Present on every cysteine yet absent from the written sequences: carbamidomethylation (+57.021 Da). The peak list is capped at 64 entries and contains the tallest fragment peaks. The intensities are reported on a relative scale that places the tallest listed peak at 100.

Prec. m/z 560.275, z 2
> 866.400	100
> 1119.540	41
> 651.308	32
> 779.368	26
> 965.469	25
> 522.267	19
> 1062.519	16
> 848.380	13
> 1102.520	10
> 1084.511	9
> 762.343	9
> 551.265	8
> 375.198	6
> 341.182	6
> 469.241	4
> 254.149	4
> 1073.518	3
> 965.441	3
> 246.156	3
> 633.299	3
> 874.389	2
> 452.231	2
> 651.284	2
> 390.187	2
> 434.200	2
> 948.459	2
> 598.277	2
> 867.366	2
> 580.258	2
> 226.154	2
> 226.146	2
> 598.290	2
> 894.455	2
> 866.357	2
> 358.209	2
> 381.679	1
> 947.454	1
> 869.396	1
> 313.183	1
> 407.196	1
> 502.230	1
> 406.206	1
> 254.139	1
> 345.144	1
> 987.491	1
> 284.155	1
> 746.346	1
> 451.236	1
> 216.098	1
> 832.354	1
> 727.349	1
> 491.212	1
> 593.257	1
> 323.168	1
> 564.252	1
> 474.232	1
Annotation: {"246.16": "y2 +AR", "375.20": "y3 +E", "522.27": "y4 +F", "651.31": "y5 +E", "779.37": "y6 +Q", "390.19": "y6++", "866.40": "y7 +S", "965.47": "y8 +V", "1062.52": "y9 +P", "254.15": "b3 +GPV", "341.18": "b4 +S", "469.24": "b5 +Q", "598.28": "b6 +E", "874.39": "b8 +FE", "633.30": "y5-H2O", "762.34": "y6-NH3", "947.45": "y8-H2O", "474.23": "y8-H2O++", "323.17": "b4-H2O", "226.15": "a3", "551.27": "precursor-H2O++", "1119.54": "precursor", "216.10": "internal-SQ"}
Possible peptides:
1. GPVSQEFEAR, 99%
PTMs: none; Elemental formula: C48H74N14O17; Calculated mass: 1118.5356 Da; Intensity explained: 80%; Bond coverage: 8 of 9; Protein match: Intermediate filament-like cell shape determinant creS (creS, A0A0H3CD98); Precursor neutral mass: 1118.535 Da

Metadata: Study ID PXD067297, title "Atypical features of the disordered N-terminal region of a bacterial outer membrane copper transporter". Taxonomy: Caulobacter vibrioides NA1000. Sample conditions: strain: NA1000; medium: PYE. For digestion, trypsin was used. Data were collected on timsTOF Pro.